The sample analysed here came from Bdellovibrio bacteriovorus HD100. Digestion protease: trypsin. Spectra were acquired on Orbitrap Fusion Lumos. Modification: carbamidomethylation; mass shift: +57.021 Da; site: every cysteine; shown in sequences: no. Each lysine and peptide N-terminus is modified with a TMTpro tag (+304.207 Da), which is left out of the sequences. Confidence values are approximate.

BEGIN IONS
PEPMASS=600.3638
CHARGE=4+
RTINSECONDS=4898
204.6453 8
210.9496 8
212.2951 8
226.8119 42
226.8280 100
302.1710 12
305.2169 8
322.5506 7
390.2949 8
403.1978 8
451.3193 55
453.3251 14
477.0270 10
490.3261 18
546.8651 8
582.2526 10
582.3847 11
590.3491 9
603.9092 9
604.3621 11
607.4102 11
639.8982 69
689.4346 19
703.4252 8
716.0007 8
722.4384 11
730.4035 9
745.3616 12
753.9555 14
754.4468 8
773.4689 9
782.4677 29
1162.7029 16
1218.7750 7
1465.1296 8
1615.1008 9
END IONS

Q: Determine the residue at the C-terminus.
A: Lysine, written K.

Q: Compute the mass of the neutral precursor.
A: Applying (m/z − 1.00728) × 4 yields 2397.426 Da.

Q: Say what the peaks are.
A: 451.3193 is y1 +K | 607.4102 is y3 +GV | 722.4384 is y4 +D | 490.3261 is b3²⁺ +EKL | 546.8651 is b4²⁺ +L | 582.3847 is b5²⁺ +A | 639.8982 is b6²⁺ +D | 689.4346 is b7²⁺ +V | 753.9555 is b8²⁺ +E | 782.4677 is b9²⁺ +G | 773.4689 is b9-H2O²⁺ | 305.2169 is tag ion

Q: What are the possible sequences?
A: EKLLADVEGLDGVK, probability 0.99

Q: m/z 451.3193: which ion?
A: The peak at m/z 451.3193 is y1: the last residue (K), charge 1+.

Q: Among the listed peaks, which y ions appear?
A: y1, y3 and y4.

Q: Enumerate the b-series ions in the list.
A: b3, b4, b5, b6, b7, b8 and b9.